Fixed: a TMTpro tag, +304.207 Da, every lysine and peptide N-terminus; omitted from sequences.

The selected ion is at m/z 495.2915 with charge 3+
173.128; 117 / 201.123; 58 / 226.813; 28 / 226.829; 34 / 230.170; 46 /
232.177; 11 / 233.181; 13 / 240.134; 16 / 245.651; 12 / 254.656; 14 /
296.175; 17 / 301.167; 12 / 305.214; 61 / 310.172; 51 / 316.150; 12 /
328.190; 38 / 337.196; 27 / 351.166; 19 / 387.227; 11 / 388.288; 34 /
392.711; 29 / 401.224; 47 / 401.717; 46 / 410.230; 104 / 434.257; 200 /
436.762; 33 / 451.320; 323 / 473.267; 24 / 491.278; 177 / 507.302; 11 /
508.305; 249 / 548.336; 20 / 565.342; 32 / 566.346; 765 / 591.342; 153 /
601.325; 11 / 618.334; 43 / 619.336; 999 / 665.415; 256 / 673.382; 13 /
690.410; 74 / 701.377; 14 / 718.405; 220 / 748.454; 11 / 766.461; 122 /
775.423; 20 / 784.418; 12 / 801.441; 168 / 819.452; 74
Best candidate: EGQVTVDK, probability 99%
Elemental formula: C52[13C]14H112N12[15N]4O21
Monoisotopic mass: 1482.8539 Da
Bonds covered: 7 of 7
Neutral mass: 1482.853 Da
Residues the ladder does not order: none
Matched peaks:
internal-VT-CO 173.13
internal-VT 201.12
tag ion 305.21
internal-TVD 316.15
b(1) 434.26
y(1) 451.32
b(2)-H2O 473.27
b(2) 491.28
y(2)-H2O 548.34
y(2) 566.35
a(3) 591.34
b(3)-H2O 601.33
b(3) 619.34
y(3) 665.42
a(4) 690.41
b(4)-NH3 701.38
b(4) 718.41
y(4)-H2O 748.45
y(4) 766.46
b(5)-H2O 801.44
b(5) 819.45

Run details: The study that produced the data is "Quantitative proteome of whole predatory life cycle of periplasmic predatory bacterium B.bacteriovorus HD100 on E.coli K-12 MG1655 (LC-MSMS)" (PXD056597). The sample was sourced from Bdellovibrio bacteriovorus HD100. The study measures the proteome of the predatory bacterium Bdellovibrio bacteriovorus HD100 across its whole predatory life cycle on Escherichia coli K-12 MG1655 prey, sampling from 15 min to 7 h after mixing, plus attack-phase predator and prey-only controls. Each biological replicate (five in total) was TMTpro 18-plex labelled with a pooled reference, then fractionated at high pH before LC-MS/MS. Sample conditions: strain: HD100 and K-12 MG1655; material: cell pellet; genotype: wild type; medium: Ca/HEPES buffer. Cleavage enzyme: trypsin. Measurements were performed with Orbitrap Fusion Lumos as the instrument.